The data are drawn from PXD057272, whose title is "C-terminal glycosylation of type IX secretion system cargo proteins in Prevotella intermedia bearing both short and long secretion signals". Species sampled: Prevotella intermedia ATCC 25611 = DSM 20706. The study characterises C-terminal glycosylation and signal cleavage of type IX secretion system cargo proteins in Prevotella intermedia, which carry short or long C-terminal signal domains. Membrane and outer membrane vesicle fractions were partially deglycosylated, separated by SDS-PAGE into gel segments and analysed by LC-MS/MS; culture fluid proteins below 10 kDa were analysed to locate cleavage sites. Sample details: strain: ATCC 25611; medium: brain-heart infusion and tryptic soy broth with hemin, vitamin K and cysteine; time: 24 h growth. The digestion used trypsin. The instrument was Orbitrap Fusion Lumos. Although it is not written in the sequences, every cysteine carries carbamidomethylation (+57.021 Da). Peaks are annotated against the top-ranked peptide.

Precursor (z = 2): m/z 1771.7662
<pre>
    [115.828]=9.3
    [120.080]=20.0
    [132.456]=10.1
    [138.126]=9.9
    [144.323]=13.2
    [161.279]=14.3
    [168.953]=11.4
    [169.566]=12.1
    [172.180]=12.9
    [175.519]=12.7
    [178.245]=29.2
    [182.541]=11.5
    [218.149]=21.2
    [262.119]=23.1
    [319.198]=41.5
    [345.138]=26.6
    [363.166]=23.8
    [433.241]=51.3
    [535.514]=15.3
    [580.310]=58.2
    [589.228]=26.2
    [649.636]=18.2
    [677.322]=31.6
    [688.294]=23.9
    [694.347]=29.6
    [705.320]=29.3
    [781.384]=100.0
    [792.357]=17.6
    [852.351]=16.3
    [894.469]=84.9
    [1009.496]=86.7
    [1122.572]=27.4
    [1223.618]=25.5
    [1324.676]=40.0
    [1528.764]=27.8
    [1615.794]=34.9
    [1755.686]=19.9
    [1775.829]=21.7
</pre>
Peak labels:
y2 +AK 218.149
y3 +T 319.198
y4 +N 433.241
y5 +F 580.310
y6 +N 694.347
y7 +S 781.384
y8 +L 894.469
y9 +D 1009.496
y10 +L 1122.572
y11 +T 1223.618
y12 +T 1324.676
y14 +GF 1528.764
y15 +S 1615.794
y16 +C 1775.829
b2 +FN 262.119
b3 +T 363.166
b6 +ENV 705.320
y6-17 677.322
b5-17 589.228
b6-17 688.294
int NTE 345.138
imm(F) 120.080
Best hit: FNTENVTDM[Oxidation]GSM[Oxidation]FNFCSGFTTLDLSNFNTAK (99%)
Mods: oxidation on M9 and oxidation on M12; Backbone bonds with an ion: 17 of 30; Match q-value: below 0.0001; Neutral mass: 3541.518 Da